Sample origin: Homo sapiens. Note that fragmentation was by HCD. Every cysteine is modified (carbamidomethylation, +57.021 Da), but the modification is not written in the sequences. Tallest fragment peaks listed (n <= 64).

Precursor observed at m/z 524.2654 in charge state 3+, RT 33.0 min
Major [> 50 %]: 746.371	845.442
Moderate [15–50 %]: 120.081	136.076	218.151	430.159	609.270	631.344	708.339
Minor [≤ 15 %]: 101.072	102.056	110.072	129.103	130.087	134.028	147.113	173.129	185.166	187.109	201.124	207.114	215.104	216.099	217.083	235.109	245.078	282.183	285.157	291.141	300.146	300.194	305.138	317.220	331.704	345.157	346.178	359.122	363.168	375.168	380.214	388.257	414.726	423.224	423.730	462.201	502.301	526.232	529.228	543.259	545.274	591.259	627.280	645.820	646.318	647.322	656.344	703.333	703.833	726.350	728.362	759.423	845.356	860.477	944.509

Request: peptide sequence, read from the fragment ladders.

The precursor is at m/z 524.2654, its charge is 3+, and its neutral mass is 1569.774 Da.

Starting from water plus a proton (19.018), the y series reads from the C-terminus:
y1 147.113: +128.095 = K
y2 218.151: +71.038 = A
y3 317.220: +99.069 = V
y4 388.257: +71.037 = A
y5 502.301: +114.044 = N
y6 631.344: +129.043 = E
y7 746.371: +115.027 = D
y8 845.442: +99.071 = V
y9 944.509: +99.067 = V
Last y ion to whole peptide (MH+): 626.27 = a stretch of undetermined residues

The b ladder begins at 1.007 (a proton) and is read from the N-terminus:
b2 235.109: +234.102 = a gap that could be A + Y, or F + S, or H + P
b3 363.168: +128.059 = Q
b4 526.232: +163.064 = Y
b5 627.280: +101.048 = T
b6 726.350: +99.070 = V

Combined: [gap 234.102]QYTVVDENAVAK. These steps give only the mass of each gap.

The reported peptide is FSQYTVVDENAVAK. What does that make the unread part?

234.102 = FS (calculated 234.100)
Total: 1569.767 Da calculated, 1569.774 Da from the precursor.

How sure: 0.99
Peak assignments: y_7 at 746.371, y_8 at 845.442, y_6 at 631.344, b_5-18 at 609.270, b_6-18 at 708.339, imm. F at 120.081, imm. Y at 136.076, int DENA at 430.159, y_2 at 218.151, y_5 at 502.301, b_3 at 363.168, y_1 at 147.113, b_5 at 627.280, y_3 at 317.220, b_6 at 726.350, y_1-18 at 129.103, int VD at 215.104, imm. Q at 101.072, int VD-28 at 187.109, b_3-18 at 345.157, y_4 at 388.257, int DEN at 359.122, y_2-17 at 201.124, a_2 at 207.114, b_4 at 526.232, int SQ at 216.099, int DE at 245.078, imm. E at 102.056, y_7-18 at 728.362, y_8^2 at 423.224, y_9 at 944.509, y_1-17 at 130.087, y_3-17 at 300.194, b_2 at 235.109, int DE-28 at 217.083, int NAV at 285.157